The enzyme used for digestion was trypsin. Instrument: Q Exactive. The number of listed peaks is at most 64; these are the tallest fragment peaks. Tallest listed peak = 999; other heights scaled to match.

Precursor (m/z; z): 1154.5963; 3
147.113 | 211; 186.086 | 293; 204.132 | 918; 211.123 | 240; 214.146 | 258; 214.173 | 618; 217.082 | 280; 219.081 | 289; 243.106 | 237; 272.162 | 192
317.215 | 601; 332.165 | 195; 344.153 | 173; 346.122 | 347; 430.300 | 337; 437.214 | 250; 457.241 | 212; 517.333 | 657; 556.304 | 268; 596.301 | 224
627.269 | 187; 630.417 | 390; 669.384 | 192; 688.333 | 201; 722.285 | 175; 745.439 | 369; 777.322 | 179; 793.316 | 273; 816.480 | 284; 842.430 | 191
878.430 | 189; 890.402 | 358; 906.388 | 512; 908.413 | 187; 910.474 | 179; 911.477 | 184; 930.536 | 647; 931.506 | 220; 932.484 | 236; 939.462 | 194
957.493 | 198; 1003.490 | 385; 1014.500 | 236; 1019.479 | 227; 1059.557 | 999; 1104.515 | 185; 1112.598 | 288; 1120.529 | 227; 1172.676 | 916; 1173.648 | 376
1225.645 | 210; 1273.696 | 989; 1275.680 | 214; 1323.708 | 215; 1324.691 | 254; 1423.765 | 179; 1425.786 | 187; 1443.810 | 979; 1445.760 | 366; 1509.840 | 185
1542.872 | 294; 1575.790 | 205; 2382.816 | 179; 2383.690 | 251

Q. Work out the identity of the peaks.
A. 147.11 y1 | 204.13 y2 | 317.22 y3 | 430.30 y4 | 517.33 y5 | 630.42 y6 | 745.44 y7 | 816.48 y8 | 930.54 y9 | 1059.56 y10 | 1273.70 y12 | 1443.81 y14 | 1542.87 y15 | 219.08 b2 | 332.17 b3 | 722.29 b6 | 793.32 b7 | 1019.48 b9 | 1120.53 b10 | 1425.79 y14-H2O | 186.09 int GQ | 217.08 int SE | 243.11 int GGQ | 344.15 int TGGQ | 346.12 int SEE

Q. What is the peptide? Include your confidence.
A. AM(+15.99)LQDM(+15.99)AILTGGQVISEEVGLTLENADLSLLGK
Confidence in the match: very high, 99%

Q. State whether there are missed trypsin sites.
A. None.

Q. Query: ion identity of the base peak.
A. At m/z 1059.557 the ion is y10, which denotes the last 10 residues (ENADLSLLGK), charge 1+.

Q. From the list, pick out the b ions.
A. b2, b3, b6, b7, b9 and b10.